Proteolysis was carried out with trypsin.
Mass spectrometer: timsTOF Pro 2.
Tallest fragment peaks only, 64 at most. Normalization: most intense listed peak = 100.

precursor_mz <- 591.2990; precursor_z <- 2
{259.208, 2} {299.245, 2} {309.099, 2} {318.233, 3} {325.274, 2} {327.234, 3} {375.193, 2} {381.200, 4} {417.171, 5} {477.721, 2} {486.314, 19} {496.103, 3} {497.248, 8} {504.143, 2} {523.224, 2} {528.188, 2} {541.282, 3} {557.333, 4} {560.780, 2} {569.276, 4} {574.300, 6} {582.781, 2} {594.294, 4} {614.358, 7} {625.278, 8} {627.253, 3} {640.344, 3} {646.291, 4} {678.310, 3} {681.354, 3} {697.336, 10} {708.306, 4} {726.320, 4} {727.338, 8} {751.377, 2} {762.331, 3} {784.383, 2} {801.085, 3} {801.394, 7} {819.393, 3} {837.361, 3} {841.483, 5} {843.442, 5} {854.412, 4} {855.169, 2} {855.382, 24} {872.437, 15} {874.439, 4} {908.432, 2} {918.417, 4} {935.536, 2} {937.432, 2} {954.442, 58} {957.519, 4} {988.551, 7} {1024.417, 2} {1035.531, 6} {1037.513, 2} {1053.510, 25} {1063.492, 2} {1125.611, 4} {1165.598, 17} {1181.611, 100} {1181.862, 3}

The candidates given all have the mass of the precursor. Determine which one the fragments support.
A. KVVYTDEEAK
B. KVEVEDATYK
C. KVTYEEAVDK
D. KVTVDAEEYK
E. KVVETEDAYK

KVVETEDAYK, labeled E.

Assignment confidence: 99%
Fragment annotation: 299.245 -> a3, 327.234 -> b3, 477.721 -> y8++, 557.333 -> b5, 625.278 -> y5, 708.306 -> y6-H2O, 726.320 -> y6, 784.383 -> b7-NH3, 801.394 -> b7, 837.361 -> y7-H2O, 854.412 -> b8-H2O, 855.382 -> y7, 872.437 -> b8, 937.432 -> y8-NH3, 954.442 -> y8, 1053.510 -> y9
Looks chimeric with: GHFNIQPNKK, 2+, precursor 591.82. Ions: 614.358 -> y5, 697.336 -> b6, 841.483 -> y7, 908.432 -> b8, 988.551 -> y8, 1125.611 -> y9